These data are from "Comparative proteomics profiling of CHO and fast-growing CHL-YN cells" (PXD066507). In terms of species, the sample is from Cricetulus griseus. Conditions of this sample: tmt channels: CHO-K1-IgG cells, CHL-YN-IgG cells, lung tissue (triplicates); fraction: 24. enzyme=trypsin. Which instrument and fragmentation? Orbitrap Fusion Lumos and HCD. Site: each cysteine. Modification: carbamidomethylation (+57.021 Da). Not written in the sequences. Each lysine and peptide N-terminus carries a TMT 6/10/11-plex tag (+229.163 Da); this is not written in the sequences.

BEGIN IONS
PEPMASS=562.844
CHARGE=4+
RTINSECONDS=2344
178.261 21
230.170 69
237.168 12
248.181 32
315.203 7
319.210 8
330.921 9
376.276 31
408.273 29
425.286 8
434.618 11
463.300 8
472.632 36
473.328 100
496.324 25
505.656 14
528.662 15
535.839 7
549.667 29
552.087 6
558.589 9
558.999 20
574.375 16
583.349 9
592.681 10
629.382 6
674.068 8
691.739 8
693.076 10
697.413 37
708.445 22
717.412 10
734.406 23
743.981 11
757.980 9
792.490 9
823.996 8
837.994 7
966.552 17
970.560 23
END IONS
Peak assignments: 473.328: y2, 230.170: whole tag, 472.632: b6+++, 376.276: y1, 408.273: b3++, 734.406: y4, 708.445: b6++, 558.999: b8+++, 574.375: y3, 505.656: b7+++, 237.168: y2++, 434.618: b5+++, 717.412: y8++, 592.681: b9+++, 558.589: precursor-NH3++++, 757.980: b7++, 837.994: b8++
Peptide candidates:
1. LKDKENVCTPK - 0.99
Intensity explained: 57%; Observed mass: 2247.347 Da; Order taken from the database: L1-D3, K4-E5